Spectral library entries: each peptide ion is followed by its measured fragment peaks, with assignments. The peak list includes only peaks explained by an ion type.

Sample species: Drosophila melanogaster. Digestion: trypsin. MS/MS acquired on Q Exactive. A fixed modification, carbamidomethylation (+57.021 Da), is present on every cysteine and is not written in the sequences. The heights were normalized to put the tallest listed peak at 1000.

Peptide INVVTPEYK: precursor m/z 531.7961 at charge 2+
(130.087,83) = y1-NH3
(136.076,39) = Y immonium
(147.113,115) = y1
(200.138,40) = a2
(211.108,161) = b2-NH3
(228.134,1000) = b2
(292.166,44) = y2-H2O
(310.176,381) = y2
(327.203,165) = b3
(328.150,73) = int TPE
(390.163,69) = int PEY
(536.273,632) = y4
(619.318,46) = y5-H2O
(637.317,432) = y5
(719.364,45) = y6-NH3
(736.392,300) = y6
(835.449,211) = y7
(949.495,241) = y8
Confidence in the match: 0.99

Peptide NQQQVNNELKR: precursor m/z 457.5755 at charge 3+
(101.070,412) = Q immonium
(102.055,143) = E immonium
(175.119,1000) = y1
(243.109,372) = b2
(303.211,112) = y2
(387.218,188) = y6++
(416.298,361) = y3
(436.749,132) = y7++
(500.779,112) = y8++
(545.337,213) = y4
(555.803,151) = y9-H2O++
(556.305,256) = y9-NH3++
(659.378,142) = y5
(773.426,339) = y6
(872.489,179) = y7
(983.536,883) = y8-NH3
Confidence in the match: 0.99

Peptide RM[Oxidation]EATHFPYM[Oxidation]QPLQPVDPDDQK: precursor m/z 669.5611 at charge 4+
(101.071,65) = Q immonium
(120.081,22) = F immonium
(136.076,21) = Y immonium
(147.113,25) = y1
(183.149,42) = int PL-CO
(211.144,22) = int PL
(257.161,27) = y2-H2O
(275.172,25) = y2
(312.156,30) = int PVD
(328.112,18) = int DPD
(339.202,56) = int QPL
(371.665,24) = b6++
(456.168,18) = int PDDQ
(457.215,19) = y8++
(475.539,32) = b11+++
(536.214,17) = int PYM[Oxidation]Q
(602.276,319) = y5
(639.258,41) = int PVDPDD
(717.305,88) = y6
(742.326,33) = b6
(881.903,26) = b14++
(889.399,142) = b7
(913.429,247) = y8
(1023.469,30) = y9-H2O
(1024.460,66) = y9-NH3
(1149.506,201) = b9
(1296.549,424) = b10
(1424.608,1000) = b11
(1634.731,93) = b13
Confidence in the match: 0.99